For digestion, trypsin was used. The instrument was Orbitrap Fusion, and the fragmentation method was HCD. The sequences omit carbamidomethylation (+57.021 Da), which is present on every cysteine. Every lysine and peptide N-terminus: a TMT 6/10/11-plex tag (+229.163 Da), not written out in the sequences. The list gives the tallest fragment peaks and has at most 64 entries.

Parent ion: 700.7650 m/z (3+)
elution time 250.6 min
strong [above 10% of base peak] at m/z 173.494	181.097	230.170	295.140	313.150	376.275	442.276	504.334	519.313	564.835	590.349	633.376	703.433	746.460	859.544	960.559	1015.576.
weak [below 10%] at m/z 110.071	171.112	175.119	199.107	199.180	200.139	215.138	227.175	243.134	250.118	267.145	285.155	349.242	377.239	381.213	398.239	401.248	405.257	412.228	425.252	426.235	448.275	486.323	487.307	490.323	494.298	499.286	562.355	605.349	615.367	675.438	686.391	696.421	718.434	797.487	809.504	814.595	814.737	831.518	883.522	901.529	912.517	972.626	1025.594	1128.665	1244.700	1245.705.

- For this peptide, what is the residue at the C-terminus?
  K (lysine).

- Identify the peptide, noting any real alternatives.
  AFAAIPTNILLLEQK
P(correct): 98%

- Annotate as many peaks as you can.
  171.11 internal PT-CO, 181.10 internal PT-H2O, 199.11 internal PT, 199.18 internal IL-CO, 215.14 internal LE-CO, 227.18 internal IL, 230.17 intact tag, 243.13 internal LE, 295.14 internal PTN-H2O, 313.15 internal PTN, 376.28 y1, 426.24 internal IPTN, 448.28 b2, 486.32 y2-H2O, 487.31 y2-NH3, 504.33 y2, 519.31 b3, 562.36 a4, 590.35 b4, 615.37 y3-H2O, 633.38 y3, 675.44 a5, 703.43 b5, 746.46 y4, 859.54 y5, 883.52 b7-H2O, 901.53 b7, 972.63 y6, 1015.58 b8, 1128.67 b9

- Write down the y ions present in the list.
  y1, y2, y3, y4, y5 and y6.

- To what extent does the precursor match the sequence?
  With a calculated m/z of 700.7659, the error comes to -1.3 ppm.

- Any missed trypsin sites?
  The peptide contains none.

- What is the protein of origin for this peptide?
  Muscular LMNA interacting protein (MLIP, I3LDI0), residues 746 to 760; number of other genes with the same peptide: 6.